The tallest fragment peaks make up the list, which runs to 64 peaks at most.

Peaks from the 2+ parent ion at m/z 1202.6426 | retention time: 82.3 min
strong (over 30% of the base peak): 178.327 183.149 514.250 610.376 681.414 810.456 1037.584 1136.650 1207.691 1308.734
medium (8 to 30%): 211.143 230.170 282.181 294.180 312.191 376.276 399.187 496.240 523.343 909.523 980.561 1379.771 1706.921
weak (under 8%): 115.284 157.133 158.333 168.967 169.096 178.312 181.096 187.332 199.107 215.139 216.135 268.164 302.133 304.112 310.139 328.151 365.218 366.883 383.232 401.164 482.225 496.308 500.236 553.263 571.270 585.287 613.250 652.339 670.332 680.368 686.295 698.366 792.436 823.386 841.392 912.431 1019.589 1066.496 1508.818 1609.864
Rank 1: LAPITSDPTEATAVGAVEASFK[TMT6plex]
Match probability: 98%
Runners-up: none found
Mods: a TMT 6/10/11-plex tag on K22
Elemental formula: C104[13C]4H175N24[15N]O36
Theoretical neutral mass: 2403.2736 Da
Precursor error: -1.2 ppm
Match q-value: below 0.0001
Protein's organism: Homo sapiens
Measured neutral mass: 2403.271 Da
Ions assigned: a2 at 157.133, int(AP) at 169.096, int(PT-18) at 181.096, int(PI-28) at 183.149, int(PT) at 199.107, int(PI) at 211.143, int(IT) at 215.139, whole tag at 230.170, b3 at 282.181, int(PIT-18) at 294.180, int(TEA) at 302.133, int(TSD) at 304.112, int(PTE-18) at 310.139, int(PIT) at 312.191, int(PTE) at 328.151, y1 at 376.276, int(PTEA) at 399.187, int(TSDP) at 401.164, b5 at 496.308, int(PTEAT) at 500.236, int(PITSD) at 514.250, y2 at 523.343, int(PTEATA) at 571.270, y3 at 610.376, b7-18 at 680.368, y4 at 681.414, b7 at 698.366, y5 at 810.456, y6 at 909.523, y7 at 980.561, y8 at 1037.584, y9 at 1136.650, y10 at 1207.691, y11 at 1308.734, y12 at 1379.771, y13 at 1508.818, y14 at 1609.864, y15 at 1706.921

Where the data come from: The analysed material came from Homo sapiens. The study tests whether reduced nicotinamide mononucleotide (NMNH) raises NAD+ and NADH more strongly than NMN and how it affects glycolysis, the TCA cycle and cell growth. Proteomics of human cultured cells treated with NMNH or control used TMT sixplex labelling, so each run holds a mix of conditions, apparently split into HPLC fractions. Sample details: material: cultured cells. Digestion of the proteins employed trypsin. Instrument used: Orbitrap Fusion Lumos. Fragmentation used: HCD.